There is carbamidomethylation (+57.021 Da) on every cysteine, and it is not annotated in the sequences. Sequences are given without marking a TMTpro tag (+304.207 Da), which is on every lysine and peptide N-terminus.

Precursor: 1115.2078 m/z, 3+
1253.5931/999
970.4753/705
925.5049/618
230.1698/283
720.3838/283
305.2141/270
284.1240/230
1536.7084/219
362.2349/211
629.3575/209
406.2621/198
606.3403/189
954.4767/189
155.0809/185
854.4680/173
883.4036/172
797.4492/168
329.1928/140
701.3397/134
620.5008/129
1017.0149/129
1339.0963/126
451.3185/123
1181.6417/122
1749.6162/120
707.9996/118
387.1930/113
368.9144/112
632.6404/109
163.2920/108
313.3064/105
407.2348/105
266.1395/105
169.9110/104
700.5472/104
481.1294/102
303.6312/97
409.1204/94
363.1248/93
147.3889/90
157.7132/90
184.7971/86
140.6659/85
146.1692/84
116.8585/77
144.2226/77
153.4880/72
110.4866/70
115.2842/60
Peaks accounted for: 329.1928 (y3); 701.3397 (y7); 970.4753 (y10); 1253.5931 (y13); 1536.7084 (y16); 362.2349 (b1); 629.3575 (b4); 797.4492 (b6); 854.4680 (b7); 925.5049 (b8); 155.0809 (internal GP); 284.1240 (internal PGE); 305.2141 (tag ion)
Putative peptide: GPP[Oxidation]GPAGAPGPQGFQGNPGEPGEP[Oxidation]GVSGPMGPR, probability 30%

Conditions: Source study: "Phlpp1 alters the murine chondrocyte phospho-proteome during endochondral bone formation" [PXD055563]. The material is from Mus musculus. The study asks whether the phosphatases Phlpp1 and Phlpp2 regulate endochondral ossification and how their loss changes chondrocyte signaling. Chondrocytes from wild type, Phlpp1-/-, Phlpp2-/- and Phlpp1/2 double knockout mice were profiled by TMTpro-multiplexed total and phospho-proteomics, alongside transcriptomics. The digestion used trypsin. Spectra from Orbitrap Fusion Lumos.